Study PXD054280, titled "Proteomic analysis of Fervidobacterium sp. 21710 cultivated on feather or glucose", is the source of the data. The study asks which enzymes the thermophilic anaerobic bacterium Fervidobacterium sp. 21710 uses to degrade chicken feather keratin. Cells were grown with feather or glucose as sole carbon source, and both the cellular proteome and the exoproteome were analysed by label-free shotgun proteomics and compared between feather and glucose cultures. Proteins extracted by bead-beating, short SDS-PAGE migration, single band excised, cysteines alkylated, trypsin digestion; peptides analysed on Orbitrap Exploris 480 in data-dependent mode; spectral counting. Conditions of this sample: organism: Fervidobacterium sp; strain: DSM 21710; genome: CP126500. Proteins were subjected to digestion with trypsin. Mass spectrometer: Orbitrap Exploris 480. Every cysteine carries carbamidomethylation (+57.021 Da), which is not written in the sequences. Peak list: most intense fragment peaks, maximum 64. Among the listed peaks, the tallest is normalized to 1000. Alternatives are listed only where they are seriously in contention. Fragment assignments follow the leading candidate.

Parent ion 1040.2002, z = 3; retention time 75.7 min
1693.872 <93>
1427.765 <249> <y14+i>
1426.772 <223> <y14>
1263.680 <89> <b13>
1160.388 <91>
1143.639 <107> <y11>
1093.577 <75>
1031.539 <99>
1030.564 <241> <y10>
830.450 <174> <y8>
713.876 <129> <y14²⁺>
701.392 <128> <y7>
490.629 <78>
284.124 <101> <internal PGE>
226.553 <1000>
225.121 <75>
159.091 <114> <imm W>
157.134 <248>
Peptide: AVEGGAVTQTHIVENWPGEISIEGQALGQK (60%)